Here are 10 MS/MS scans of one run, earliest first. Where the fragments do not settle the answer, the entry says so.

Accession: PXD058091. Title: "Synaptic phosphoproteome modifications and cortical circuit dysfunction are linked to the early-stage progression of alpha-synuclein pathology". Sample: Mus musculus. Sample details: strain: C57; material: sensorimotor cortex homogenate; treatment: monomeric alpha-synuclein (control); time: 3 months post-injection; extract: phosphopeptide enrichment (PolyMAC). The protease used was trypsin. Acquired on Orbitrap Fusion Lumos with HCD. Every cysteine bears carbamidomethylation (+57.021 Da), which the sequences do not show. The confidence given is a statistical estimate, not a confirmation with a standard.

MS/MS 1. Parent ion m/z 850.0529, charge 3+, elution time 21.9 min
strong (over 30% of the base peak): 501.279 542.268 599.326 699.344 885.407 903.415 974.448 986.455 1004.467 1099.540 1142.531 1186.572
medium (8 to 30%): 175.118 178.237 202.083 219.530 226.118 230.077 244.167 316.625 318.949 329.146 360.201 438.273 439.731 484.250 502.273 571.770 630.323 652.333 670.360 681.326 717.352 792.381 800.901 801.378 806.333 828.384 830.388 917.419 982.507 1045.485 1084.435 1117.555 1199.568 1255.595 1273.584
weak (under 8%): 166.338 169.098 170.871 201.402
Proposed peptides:
* RSTAGS(ph)PPAAAGSGTGPAGSCAPAAGAGR, probability 70%
* RS(ph)TAGSPPAAAGSGTGPAGSCAPAAGAGR, probability 10%
* RST(ph)AGSPPAAAGSGTGPAGSCAPAAGAGR, probability 5%
Source protein: Glucocorticoid-induced transcript 1 protein (Glcci1, Q8K3I9)
Fragment annotation, taking the likeliest candidate:
  542.268 b6-H3PO4
  974.448 y11
  599.326 y7
  1142.531 y13
  830.388 y9
  175.118 y1
  670.360 y8
  1199.568 y14
  917.419 y10
  226.118 internal GPA
  202.083 internal GSG
  1045.485 y12
  439.731 b10-H3PO4++
  571.770 y13++
  502.273 y6
  360.201 y4

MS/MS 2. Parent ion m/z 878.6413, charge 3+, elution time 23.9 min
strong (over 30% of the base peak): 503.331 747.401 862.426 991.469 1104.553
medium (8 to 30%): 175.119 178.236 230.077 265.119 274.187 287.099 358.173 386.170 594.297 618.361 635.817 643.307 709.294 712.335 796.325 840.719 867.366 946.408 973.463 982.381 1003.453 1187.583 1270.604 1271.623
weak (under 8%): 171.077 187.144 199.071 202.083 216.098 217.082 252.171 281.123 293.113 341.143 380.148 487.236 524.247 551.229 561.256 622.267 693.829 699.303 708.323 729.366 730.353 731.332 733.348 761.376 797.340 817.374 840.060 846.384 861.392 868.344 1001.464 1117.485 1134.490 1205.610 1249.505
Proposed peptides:
* YESYGMHSDDDANS(ph)DASSACSER, probability 45%
* YESYGMHS(ph)DDDANSDASSACSER, probability 25%
* YESY(ph)GMHSDDDANSDASSACSER, probability 15%
* something else, probability 15%
Source protein: CLIP-associating protein 2 (Clasp2, Q8BRT1)
Fragment annotation, taking the likeliest candidate:
  175.119 y1
  265.119 a2
  796.325 y7
  867.366 y8
  982.381 y9
  709.294 y6
  293.113 b2
  868.344 b7
  622.267 y5
  551.229 y4
  380.148 b3

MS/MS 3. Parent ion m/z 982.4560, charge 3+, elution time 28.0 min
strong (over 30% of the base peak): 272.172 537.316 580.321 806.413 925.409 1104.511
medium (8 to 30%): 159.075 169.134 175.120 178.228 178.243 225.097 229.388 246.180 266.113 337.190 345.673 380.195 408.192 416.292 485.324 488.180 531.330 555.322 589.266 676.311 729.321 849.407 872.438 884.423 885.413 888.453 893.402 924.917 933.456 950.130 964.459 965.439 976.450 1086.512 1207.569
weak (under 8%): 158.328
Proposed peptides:
* (pyro)-QGPVSHSATQQPVTADKQQSHDPVS(ph)PR, probability 80%
* (pyro)-QGPVSHSATQQPVTADKQQS(ph)HDPVSPR, probability 5%
Source protein: WW domain-containing adapter protein with coiled-coil (Wac, Q924H7)
Fragment annotation, taking the likeliest candidate:
  537.316 y5-H3PO4
  272.172 y2
  1104.511 b11
  1086.512 b11-H2O
  872.438 y16-H3PO4++
  976.450 b10
  175.120 y1
  849.407 b17-H2O++
  676.311 b7
  266.113 b3
  589.266 b6
  225.097 internal SH
  159.075 internal SA

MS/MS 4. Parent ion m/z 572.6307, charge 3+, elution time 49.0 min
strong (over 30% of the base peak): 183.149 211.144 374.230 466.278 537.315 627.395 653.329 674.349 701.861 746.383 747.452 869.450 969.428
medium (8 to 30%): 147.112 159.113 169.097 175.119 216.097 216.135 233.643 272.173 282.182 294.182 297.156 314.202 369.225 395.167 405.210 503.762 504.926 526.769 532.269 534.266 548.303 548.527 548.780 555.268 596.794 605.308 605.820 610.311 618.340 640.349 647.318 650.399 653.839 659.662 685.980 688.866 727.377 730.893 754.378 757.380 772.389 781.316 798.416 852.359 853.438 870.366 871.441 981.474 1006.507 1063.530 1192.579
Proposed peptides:
* KTSS(ph)LDSAVPIAPPPR, probability 45%
* KT(ph)SSLDSAVPIAPPPR, probability 25%
* KTS(ph)SLDSAVPIAPPPR, probability 25%
Source protein: E3 ubiquitin-protein ligase SH3RF1 (Sh3rf1, Q69ZI1)
Fragment annotation, taking the likeliest candidate:
  466.278 y4
  747.452 y7
  537.315 y5
  969.428 b9
  374.230 y7++
  175.119 y1
  870.366 b8
  282.182 internal PIA
  852.359 b8-H2O
  650.399 y6
  369.225 y3
  781.316 b7-H2O
  772.389 b8-H3PO4
  233.643 y4++
  272.173 y2

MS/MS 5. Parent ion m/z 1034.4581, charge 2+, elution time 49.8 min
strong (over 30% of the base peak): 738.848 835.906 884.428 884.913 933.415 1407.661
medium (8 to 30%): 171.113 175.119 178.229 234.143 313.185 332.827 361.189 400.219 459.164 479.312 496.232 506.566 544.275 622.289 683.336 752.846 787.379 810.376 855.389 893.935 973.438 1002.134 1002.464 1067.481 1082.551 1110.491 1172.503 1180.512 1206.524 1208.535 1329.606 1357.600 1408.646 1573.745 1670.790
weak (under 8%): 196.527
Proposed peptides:
* AMPPPS(ph)PSLHYSTLSCSR, probability 99%
Precursor mass error: +3.0 ppm
Source protein: Protein shisa-7 (Shisa7, Q8C3Q5)
Fragment annotation:
  884.428 y16-H3PO4++
  738.848 y13-H3PO4++
  835.906 y15-H3PO4++
  1407.661 y12
  933.415 y16++
  1573.745 y14-H3PO4
  810.376 y7
  973.438 y8
  787.379 y14-H3PO4++
  1110.491 y9
  1670.790 y15-H3PO4
  175.119 y1
  622.289 y5
  459.164 internal PPPS(ph)

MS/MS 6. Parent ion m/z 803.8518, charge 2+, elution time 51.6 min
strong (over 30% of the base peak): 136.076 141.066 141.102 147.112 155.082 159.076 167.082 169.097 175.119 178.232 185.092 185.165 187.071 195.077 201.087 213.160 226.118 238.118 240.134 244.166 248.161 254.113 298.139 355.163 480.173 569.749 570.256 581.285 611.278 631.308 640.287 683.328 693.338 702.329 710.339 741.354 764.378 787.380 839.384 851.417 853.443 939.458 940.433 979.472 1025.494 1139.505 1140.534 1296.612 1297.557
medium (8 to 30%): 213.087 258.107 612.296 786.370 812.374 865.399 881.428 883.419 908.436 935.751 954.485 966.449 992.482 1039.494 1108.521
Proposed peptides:
* VLGTS(ph)ETEEGFETK, probability 75%
* VLGT(ph)SETEEGFETK, probability 20%
Source protein: Rab11 family-interacting protein 5 (Rab11fip5, Q6ZQ33)
Fragment annotation, taking the likeliest candidate:
  185.165 a2
  940.433 y8
  710.339 y6
  213.160 b2
  147.112 y1
  839.384 y7
  248.161 y2
  581.285 y5
  569.749 y10-H3PO4++

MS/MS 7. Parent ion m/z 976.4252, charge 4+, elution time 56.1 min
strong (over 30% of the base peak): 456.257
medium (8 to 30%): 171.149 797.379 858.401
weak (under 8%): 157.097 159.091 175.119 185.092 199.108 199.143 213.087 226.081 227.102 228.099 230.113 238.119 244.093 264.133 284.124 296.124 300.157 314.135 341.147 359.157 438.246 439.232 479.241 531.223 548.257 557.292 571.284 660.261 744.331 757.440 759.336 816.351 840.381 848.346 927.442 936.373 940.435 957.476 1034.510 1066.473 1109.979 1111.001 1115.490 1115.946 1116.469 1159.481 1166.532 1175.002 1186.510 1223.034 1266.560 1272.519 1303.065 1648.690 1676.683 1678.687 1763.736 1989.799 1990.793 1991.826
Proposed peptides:
* VVETQWDVSSAASPESPEECARPEEPAS(ph)PEDPPSR, probability 85%
* something else, probability 15%
Precursor mass error: +2.3 ppm
Source protein: Kelch repeat and BTB domain-containing protein 11 (Kbtbd11, Q8BNW9)
Fragment annotation:
  456.257 y4
  858.401 b7
  797.379 y7
  171.149 a2
  199.143 b2
  1223.034 y22-H3PO4++
  227.102 internal PE
  314.135 internal SPE
  1066.473 y19-H3PO4++
  439.232 y4-NH3
  1109.979 y20-H3PO4++
  230.113 internal TQ
  557.292 b5
  438.246 y4-H2O
  957.476 b8
  199.108 internal PE-CO
  185.092 internal SP
  175.119 y1
  341.147 internal ETQ-H2O
  1266.560 y23-H3PO4++
  1763.736 b32-H2O++
  296.124 internal SPE-H2O
  157.097 internal SP-CO
  940.435 b8-NH3
  159.091 imm W
  531.223 internal TQWD
  848.346 y22+++
  213.087 internal DP
  571.284 y5
  840.381 b7-H2O
  359.157 internal ETQ

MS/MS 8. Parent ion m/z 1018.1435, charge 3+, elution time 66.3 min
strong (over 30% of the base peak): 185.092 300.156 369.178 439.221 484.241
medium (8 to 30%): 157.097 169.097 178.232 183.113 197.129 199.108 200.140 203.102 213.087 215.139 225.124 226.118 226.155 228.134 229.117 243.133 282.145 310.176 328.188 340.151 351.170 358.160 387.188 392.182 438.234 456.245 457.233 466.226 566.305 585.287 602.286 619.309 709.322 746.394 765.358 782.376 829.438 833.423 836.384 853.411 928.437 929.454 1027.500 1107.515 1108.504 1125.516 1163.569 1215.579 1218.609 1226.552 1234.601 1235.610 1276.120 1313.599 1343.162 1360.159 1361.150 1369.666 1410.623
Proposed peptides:
* QVVEYYASQGIS(ph)PGAPRPSTPAMTPSPSP, probability 50%
* QVVEYYASQGISPGAPRPST(ph)PAMTPSPSP, probability 25%
* QVVEYYASQGISPGAPRPS(ph)TPAMTPSPSP, probability 10%
* something else, probability 15%
Source protein: Copine-6 (Cpne6, Q9Z140)
Fragment annotation, taking the likeliest candidate:
  300.156 y3
  185.092 y2-H2O
  484.241 y5
  369.178 y4-H2O
  439.221 b4-NH3
  585.287 y6
  200.140 a2
  203.102 y2
  602.286 b5-NH3
  282.145 y3-H2O
  228.134 b2
  226.118 internal PGA
  1108.504 b10-NH3
  456.245 b4
  1125.516 b10
  466.226 y5-H2O
  310.176 b3-NH3
  387.188 y4
  1107.515 b10-H2O
  328.188 internal VVE
  836.384 b7-NH3
  438.234 b4-H2O
  199.108 internal TP
  392.182 internal VEY
  619.309 b5
  229.117 internal VE
  169.097 internal AP
  782.376 b6
  853.411 b7

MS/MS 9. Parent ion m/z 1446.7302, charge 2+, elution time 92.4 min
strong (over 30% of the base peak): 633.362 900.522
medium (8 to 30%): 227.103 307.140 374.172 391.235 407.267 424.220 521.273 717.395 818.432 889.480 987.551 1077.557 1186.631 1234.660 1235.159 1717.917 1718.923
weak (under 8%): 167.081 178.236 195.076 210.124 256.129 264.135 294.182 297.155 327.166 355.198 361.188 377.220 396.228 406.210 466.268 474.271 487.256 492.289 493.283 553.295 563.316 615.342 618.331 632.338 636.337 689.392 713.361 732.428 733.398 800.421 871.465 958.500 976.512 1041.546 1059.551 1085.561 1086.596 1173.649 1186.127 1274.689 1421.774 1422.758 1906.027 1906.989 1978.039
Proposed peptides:
* VSAS(ph)PPPVTASTPAQFTSVSPAVPEFLK, probability 90%
* VS(ph)ASPPPVTASTPAQFTSVSPAVPEFLK, probability 10%
Precursor mass error: +3.5 ppm
Source protein: Myocardin-related transcription factor B (Mrtfb, P59759)
Fragment annotation, taking the likeliest candidate:
  633.362 y5
  900.522 y8
  987.551 y9
  1235.159 y24++ isotope
  1718.923 y16 isotope
  374.172 internal PEF
  717.395 b8-H3PO4
  1717.917 y16
  227.103 internal PE
  424.220 b5-H3PO4
  889.480 b10-H3PO4
  407.267 y3
  1234.660 y24++
  1077.557 b12-H3PO4
  391.235 internal PPPV
  818.432 b9-H3PO4
  521.273 b6-H3PO4
  732.428 y6
  487.256 internal PEFL
  1173.649 y11
  1274.689 y12
  618.331 b7-H3PO4
  297.155 internal PAQ
  1421.774 y13
  1186.127 y23++
  563.316 internal PPPVTA
  976.512 b11-H3PO4
  615.342 y5-H2O
  466.268 internal PPVTA
  327.166 b4-H3PO4
  294.182 internal PPV
  256.129 internal SPA
  1906.027 y18
  355.198 internal VSPA
  553.295 internal PPVTAS

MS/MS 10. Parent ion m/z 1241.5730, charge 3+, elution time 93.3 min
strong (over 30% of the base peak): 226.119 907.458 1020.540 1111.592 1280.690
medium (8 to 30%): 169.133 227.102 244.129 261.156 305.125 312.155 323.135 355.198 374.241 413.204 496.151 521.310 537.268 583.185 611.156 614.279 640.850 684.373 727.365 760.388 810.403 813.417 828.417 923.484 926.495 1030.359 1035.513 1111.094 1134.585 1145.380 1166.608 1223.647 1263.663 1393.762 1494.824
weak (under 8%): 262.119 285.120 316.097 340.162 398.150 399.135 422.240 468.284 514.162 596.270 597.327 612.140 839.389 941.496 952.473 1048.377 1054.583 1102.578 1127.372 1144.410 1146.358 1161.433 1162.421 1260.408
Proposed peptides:
* QS(ph)SMDSEGNFNPQPVDTSNITIPEKLEYFINK, probability 45%
* QSS(ph)MDSEGNFNPQPVDTSNITIPEKLEYFINK, probability 40%
* something else, probability 15%
Source protein: Ryanodine receptor 2 (Ryr2, E9Q401)
Fragment annotation, taking the likeliest candidate:
  1280.690 y10
  226.119 internal PQ
  1111.592 y19++ isotope
  261.156 y2
  1494.824 y12
  1111.094 y19++
  1223.647 y21++
  684.373 y5
  760.388 internal PEKLEY
  614.279 internal PVDTSN
  312.155 internal PVD
  521.310 y4
  813.417 y6
  1263.663 y10-NH3
  640.850 y10++
  355.198 internal PEK
  374.241 y3
  1166.608 y9-NH3
  537.268 internal PQPVD
  413.204 internal PVDT
  1393.762 y11
  244.129 y2-NH3
  611.156 b5-H2O
  926.495 y7
  227.102 internal PE
  612.140 b5-NH3
  422.240 internal PQPV
  597.327 internal PEKLE
  1146.358 b10-NH3
  340.162 internal NPQ
  285.120 b3-H3PO4
  262.119 internal NF
  1102.578 y19-NH3++
  468.284 internal IPEK